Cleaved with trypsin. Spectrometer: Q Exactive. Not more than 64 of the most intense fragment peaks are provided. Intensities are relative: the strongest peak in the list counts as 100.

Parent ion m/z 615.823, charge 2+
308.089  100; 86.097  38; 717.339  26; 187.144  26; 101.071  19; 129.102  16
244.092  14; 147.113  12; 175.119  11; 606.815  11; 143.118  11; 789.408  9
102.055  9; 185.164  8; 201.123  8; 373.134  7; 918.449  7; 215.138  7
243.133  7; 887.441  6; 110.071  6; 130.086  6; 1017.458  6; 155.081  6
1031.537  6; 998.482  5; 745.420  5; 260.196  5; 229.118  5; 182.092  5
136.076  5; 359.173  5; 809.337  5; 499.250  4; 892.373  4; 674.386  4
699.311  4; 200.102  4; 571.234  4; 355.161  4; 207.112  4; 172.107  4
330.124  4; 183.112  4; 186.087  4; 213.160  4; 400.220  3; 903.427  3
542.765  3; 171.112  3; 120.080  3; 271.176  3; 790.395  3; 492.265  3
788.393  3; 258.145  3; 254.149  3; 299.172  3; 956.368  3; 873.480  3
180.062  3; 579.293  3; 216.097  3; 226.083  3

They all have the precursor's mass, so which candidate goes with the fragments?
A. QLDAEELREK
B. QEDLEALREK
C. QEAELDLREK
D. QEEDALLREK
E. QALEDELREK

E; QALEDELREK.

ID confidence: 0.90
Interpreted peaks: 86.097 is Imm-L/I | 101.071 is a1 | 102.055 is Imm-E | 129.102 is y1-H2O | 130.086 is y1-NH3 | 147.113 is y1 | 172.107 is a2 | 182.092 is b2-H2O | 200.102 is b2 | 258.145 is y2-H2O | 542.765 is b9++ | 606.815 is precursor-H2O++ | 674.386 is y5 | 789.408 is y6 | 918.449 is y7 | 1031.537 is y8